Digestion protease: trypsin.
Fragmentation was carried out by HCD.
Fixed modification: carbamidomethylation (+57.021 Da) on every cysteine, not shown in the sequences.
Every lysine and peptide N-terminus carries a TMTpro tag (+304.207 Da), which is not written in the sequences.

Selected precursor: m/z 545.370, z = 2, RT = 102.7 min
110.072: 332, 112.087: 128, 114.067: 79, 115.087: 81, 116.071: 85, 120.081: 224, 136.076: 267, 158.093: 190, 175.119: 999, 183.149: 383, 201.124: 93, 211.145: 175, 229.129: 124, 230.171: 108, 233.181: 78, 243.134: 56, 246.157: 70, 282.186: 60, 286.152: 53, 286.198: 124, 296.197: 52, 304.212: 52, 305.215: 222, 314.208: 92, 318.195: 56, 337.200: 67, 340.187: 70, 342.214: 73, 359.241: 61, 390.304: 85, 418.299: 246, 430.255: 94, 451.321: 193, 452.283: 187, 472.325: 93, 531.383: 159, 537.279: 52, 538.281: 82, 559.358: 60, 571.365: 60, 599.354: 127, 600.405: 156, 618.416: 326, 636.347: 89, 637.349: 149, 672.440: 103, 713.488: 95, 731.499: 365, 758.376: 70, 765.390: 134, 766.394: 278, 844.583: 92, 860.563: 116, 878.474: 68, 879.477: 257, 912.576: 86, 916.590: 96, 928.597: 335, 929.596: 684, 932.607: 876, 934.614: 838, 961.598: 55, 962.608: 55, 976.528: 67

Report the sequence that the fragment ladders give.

Precursor record: m/z 545.370 | charge 2+ | neutral mass 1088.725 Da.

y ladder (C-terminus first), start = water + proton (19.018):
y1 175.119: +156.101 = R
y2 246.157: +71.038 = A
y3 359.241: +113.084 = L/I
y4 472.325: +113.084 = L/I
y5 559.358: +87.033 = S
y6 672.440: +113.082 = L/I
Final y -> MH+: 417.29 = L/I with the terminal +304.21

b ladder, starting at 1.007 for a proton, read from the N-terminus:
b1 418.299: +417.292 = L/I with the terminal +304.21
b2 531.383: +113.084 = L/I
b3 618.416: +87.033 = S
b4 731.499: +113.083 = L/I
b5 844.583: +113.084 = L/I
Delta (MH+ - H2O - last b): 227.14 = a gap that could be A + R, or L/I + N, or Q + V

The spectrum matches LISLLAR, whose calculated mass is 1088.724 Da. The masses do not tell L from I, so that choice is not read from the ladders.

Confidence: 99%
Identified fragments: {"imm(R-NH3)": 112.087, "y1-NH3": 158.093, "y1": 175.119, "y2-NH3": 229.129, "y2": 246.157, "int(ISL-H2O)": 296.197, "cleaved tag": 305.215, "int(ISL)": 314.208, "y3-NH3": 342.214, "y3": 359.241, "a1": 390.304, "b1": 418.299, "y4": 472.325, "b2": 531.383, "y5": 559.358, "b3-H2O": 600.405, "b3": 618.416, "y6": 672.440, "b4-H2O": 713.488, "b4": 731.499, "b5": 844.583}